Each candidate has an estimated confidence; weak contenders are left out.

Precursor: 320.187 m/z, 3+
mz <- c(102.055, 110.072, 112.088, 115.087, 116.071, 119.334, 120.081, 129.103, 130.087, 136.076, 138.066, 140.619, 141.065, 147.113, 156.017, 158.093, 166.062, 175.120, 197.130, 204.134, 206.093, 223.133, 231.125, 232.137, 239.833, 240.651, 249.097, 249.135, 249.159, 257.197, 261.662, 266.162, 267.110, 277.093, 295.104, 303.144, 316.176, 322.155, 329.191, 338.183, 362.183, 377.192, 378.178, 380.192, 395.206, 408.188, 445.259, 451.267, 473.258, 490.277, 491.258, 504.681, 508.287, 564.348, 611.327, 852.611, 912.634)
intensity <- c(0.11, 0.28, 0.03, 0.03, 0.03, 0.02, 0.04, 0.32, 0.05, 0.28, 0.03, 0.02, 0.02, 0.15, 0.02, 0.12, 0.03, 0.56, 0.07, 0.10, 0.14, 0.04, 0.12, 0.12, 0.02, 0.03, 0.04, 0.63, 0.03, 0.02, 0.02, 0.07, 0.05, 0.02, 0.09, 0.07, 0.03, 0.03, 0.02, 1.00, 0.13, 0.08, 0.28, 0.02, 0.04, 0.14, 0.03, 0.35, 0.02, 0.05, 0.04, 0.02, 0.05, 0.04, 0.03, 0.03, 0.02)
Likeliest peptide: KHELIYR (prob. 0.99)
Monoisotopic mass: 957.5396 Da
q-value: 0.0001
Taxon: Neurospora crassa
Measured neutral mass: 957.539 Da
Order not fixed by the main ion series: K1-H2
Assigned peaks: E immonium at 102.06, H immonium at 110.07, R-NH3 immonium at 112.09, Y immonium at 136.08, y1-NH3 at 158.09, y1 at 175.12, internal-HE-H2O at 249.10, b2-NH3 at 249.14, b2 at 266.16, internal-HE at 267.11, y2 at 338.18, internal-HEL-H2O at 362.18, b3-H2O at 377.19, b3-NH3 at 378.18, internal-HEL at 380.19, b3 at 395.21, y3 at 451.27, b4-H2O at 490.28, b4-NH3 at 491.26, b4 at 508.29, y4 at 564.35

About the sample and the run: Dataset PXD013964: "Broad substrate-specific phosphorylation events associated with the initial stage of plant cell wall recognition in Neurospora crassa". Taxon: Neurospora crassa. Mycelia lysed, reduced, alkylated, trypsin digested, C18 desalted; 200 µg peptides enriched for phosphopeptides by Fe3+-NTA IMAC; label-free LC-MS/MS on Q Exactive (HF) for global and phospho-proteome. Conditions of this sample: strain: FGSC 2489; genotype: wild type; medium: Vogel's salts, pre-grown on 2% sucrose; treatment: D-xylose; dose: 2 mM; time: 2 minute. Protease for the digest: trypsin.